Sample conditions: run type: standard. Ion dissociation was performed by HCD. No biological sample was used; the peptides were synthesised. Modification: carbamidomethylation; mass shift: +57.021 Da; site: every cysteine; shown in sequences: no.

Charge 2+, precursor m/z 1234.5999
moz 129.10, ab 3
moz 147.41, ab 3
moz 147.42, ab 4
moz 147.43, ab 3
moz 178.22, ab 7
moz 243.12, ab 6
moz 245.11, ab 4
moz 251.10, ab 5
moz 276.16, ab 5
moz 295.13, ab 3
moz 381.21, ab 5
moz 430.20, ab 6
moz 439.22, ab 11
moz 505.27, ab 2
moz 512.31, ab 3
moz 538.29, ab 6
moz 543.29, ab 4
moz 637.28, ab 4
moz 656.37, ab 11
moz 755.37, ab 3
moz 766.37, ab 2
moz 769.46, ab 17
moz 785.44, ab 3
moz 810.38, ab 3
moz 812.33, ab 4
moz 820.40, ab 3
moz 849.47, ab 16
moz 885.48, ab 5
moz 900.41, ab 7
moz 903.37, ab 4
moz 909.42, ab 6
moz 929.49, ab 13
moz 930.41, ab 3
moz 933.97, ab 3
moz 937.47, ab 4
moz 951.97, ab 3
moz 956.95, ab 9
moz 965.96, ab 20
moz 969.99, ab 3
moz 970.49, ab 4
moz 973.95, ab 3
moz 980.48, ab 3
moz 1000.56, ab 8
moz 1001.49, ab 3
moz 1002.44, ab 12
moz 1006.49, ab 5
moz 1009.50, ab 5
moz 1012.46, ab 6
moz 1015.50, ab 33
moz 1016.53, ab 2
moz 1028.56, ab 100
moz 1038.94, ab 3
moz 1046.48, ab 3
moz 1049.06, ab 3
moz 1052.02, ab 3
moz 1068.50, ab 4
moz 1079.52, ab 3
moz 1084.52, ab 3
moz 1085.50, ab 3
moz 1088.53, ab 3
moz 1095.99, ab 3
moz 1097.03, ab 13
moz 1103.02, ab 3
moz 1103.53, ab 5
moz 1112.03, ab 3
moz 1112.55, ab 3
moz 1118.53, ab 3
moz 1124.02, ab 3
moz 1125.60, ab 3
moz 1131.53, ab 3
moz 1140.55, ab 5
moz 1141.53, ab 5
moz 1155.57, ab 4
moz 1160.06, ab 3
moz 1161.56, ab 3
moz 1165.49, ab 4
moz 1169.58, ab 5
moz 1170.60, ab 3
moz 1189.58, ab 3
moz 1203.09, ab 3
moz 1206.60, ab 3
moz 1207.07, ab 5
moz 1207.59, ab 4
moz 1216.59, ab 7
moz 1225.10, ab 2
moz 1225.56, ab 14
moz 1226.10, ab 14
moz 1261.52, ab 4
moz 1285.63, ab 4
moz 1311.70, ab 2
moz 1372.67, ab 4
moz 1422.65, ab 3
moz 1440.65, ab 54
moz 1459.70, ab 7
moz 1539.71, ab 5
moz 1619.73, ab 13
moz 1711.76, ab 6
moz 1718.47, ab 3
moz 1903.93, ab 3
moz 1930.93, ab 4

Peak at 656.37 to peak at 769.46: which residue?
gap=113.09; residue=leucine or isoleucine (L/I); residue mass=113.08

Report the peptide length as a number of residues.
Its length is 22 residues.

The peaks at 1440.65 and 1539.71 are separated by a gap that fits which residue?
Gap: 99.06 | Match: valine (V) | Residue mass: 99.07

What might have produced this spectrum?
RSADLLLCVPCSSCPTLVYSGL (prob. 0.99)

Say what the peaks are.
276.16 -> y3, 439.22 -> y4, 538.29 -> y5, 849.47 -> y8, 1009.50 -> y9, 1440.65 -> y13, 1539.71 -> y14, 430.20 -> b4, 543.29 -> b5, 656.37 -> b6, 769.46 -> b7, 929.49 -> b8, 1028.56 -> b9, 1125.60 -> b10, 1285.63 -> b11, 1372.67 -> b12, 1459.70 -> b13, 1619.73 -> b14, 810.38 -> b14^2+, 909.42 -> b16^2+, 1930.93 -> b17, 965.96 -> b17^2+, 1015.50 -> b18^2+, 1097.03 -> b19^2+, 1140.55 -> b20^2+, 1422.65 -> y13-18, 900.41 -> b16-18^2+, 956.95 -> b17-18^2+, 1006.49 -> b18-18^2+, 1131.53 -> b20-18^2+, 1160.06 -> b21-18^2+, 1000.56 -> a9, 1226.10 -> prec-17^2+, 251.10 -> int(YS)

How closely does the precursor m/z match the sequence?
A theoretical m/z of 1234.6027 puts the error at -2.3 ppm.

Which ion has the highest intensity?
The ion b9 gives the peak at m/z 1028.56; it corresponds to the first 9 residues (RSADLLLCV), charge 1+.

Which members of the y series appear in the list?
y3, y4, y5, y8, y9, y13 and y14.

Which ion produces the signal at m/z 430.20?
At m/z 430.20 the ion is b4, which denotes the first 4 residues (RSAD), charge 1+.